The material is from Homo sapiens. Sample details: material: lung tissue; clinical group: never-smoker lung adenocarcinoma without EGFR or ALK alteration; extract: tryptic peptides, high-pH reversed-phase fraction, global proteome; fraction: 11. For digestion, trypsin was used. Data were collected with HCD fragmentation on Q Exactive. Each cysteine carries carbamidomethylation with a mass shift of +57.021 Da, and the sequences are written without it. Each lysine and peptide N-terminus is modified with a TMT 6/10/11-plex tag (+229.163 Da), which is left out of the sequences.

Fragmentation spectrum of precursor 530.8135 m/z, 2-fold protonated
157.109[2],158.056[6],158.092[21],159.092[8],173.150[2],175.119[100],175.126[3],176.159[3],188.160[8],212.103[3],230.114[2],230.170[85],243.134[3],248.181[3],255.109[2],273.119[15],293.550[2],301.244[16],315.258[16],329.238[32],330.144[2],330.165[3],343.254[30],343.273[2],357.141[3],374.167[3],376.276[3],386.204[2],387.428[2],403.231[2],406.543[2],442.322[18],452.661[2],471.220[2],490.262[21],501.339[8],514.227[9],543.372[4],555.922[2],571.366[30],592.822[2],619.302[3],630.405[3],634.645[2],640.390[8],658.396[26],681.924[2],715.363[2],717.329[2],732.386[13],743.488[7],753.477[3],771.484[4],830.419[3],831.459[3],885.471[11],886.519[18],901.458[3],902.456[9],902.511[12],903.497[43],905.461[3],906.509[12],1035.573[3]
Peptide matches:
* VLESLDR (99%)
Modifications: only the fixed ones
Formula: C43[13C]4H82N11[15N]O15
Monoisotopic mass: 1059.6127 Da
Residues the ladder does not order: none
Interpreted peaks:
y_1-H2O 157.109
y_1-NH3 158.092
y_1 175.119
cleaved tag 230.170
int(LE) 243.134
y_2-NH3 273.119
a_1 301.244
b_1 329.238
int(LES) 330.165
y_3-NH3 386.204
y_3 403.231
b_2 442.322
y_4 490.262
a_3 543.372
b_3 571.366
y_5 619.302
a_4 630.405
b_4-H2O 640.390
b_4 658.396
y_6-NH3 715.363
y_6 732.386
a_5 743.488
b_5-H2O 753.477
b_5 771.484